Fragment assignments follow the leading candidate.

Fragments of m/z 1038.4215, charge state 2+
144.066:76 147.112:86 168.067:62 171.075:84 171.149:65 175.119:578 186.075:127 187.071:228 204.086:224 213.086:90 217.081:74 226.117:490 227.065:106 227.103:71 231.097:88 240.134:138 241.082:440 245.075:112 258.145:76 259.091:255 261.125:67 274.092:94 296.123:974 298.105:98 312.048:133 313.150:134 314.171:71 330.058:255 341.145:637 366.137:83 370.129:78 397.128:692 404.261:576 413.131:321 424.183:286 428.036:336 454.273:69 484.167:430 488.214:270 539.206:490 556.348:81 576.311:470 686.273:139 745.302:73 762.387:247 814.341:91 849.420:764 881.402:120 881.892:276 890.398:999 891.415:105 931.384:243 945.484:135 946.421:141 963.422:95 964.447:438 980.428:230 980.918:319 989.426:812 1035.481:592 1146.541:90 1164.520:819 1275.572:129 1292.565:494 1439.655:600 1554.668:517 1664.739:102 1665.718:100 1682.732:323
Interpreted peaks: 175.119 y1, 187.071 internal AD, 217.081 internal DT, 226.117 internal PQ, 227.103 internal EP, 296.123 b3-H3PO4, 341.145 internal PQD, 404.261 y3, 424.183 b4-H3PO4, 488.214 internal PQDF, 539.206 b5-H3PO4, 576.311 y5, 686.273 b6-H3PO4, 762.387 y6, 814.341 b7-H3PO4, 849.420 y7, 881.402 y15-H2O(2+), 881.892 y15-NH3(2+), 890.398 y15(2+), 964.447 y8, 989.426 precursor-H3PO4(2+), 1035.481 y9, 1164.520 y10, 1439.655 y12, 1554.668 y13, 1664.739 y14-H2O, 1665.718 y14-NH3, 1682.732 y14
Top hit: S(+79.97)EPQDFQEADSWGDTKR
How sure: 0.99
PTMs: phosphorylation on S1
Calculated mass: 2074.8269 Da
Backbone bonds with an ion: 12 of 16
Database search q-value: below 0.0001
Stretches of unproven order: S1-E2, F6-Q7, G13-D14, T15-K16

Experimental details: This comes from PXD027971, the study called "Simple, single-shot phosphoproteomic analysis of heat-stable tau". The study's record names Macaca mulatta and Rattus norvegicus. Experimental condition: material: dorsolateral prefrontal cortex; time: 28.6 years of age; age group: aged; extract: heat-stable fraction, TiO2 phosphopeptide enrichment. The protease here was trypsin. Instrument: Q Exactive.